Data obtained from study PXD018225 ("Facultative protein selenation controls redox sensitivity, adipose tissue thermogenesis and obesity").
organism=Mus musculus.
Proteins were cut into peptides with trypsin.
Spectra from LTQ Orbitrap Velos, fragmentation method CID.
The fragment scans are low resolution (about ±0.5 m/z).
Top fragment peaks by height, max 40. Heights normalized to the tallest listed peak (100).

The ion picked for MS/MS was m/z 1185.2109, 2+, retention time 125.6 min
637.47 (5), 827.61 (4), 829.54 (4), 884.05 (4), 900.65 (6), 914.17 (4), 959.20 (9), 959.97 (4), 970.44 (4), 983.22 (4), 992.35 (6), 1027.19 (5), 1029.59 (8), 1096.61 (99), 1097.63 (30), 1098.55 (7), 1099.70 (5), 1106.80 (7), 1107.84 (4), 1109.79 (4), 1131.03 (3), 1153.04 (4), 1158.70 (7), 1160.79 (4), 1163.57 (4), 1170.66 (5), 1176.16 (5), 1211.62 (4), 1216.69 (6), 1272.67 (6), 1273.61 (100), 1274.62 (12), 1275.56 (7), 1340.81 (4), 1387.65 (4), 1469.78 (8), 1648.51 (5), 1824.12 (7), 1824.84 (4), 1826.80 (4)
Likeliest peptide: (+229.16)-SLLK(+229.16)EEDPAVLISEVLR (firm, 99%)
Modifications: a TMT 6/10/11-plex tag on the N-terminus and a TMT 6/10/11-plex tag on K4
Precursor error: +3.8 ppm
Matched intensity: 72%
Backbone bonds with an ion: 9 of 16
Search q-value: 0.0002
Observed mass: 2368.407 Da
Order not fixed by the main ion series: P8-V10, S13-R17
Matched peaks: 829.54 is y7; 884.05 is b12++; 900.65 is b4; 914.17 is y14++; 970.44 is y15++; 1027.19 is y16++; 1029.59 is b5; 1096.61 is y10; 1097.63 is y10 isotope; 1158.70 is b6; 1176.16 is precursor-H2O++; 1211.62 is y11; 1273.61 is b7; 1274.62 is b7 isotope; 1340.81 is y12; 1469.78 is y13